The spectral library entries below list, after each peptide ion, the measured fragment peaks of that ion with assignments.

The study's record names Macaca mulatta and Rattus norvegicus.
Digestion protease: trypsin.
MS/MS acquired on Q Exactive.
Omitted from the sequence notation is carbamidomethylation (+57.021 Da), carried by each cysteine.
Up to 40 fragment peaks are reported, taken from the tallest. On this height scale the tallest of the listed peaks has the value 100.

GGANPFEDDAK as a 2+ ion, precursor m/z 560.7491
<peaks>
821.361 | 100 = y7
129.102 | 99 = y1-H2O
136.061 | 87
86.097 | 64
84.081 | 57 = imm(K-NH3)
186.086 | 56 = b3
110.071 | 36
255.108 | 34
218.149 | 34 = y2
141.065 | 33
724.312 | 27 = y6
147.112 | 26 = y1
418.702 | 25
604.220 | 25 = internal PFEDD
577.244 | 24 = y5
411.186 | 23 = y7++
102.055 | 21 = imm(E)
175.118 | 21
84.045 | 19 = imm(E-H2O)
184.071 | 19
109.101 | 19
448.202 | 17 = y4
312.048 | 17
87.055 | 16 = a2
130.086 | 14 = y1-NH3
120.080 | 13 = imm(F)
129.066 | 12
300.130 | 12 = b4
217.133 | 12
136.075 | 11
101.071 | 11
489.198 | 11 = internal PFED
243.110 | 10
231.096 | 10
668.367 | 10
127.050 | 10
245.127 | 10
115.050 | 10 = b2
470.269 | 9
137.009 | 9
</peaks>
Probability correct: 0.99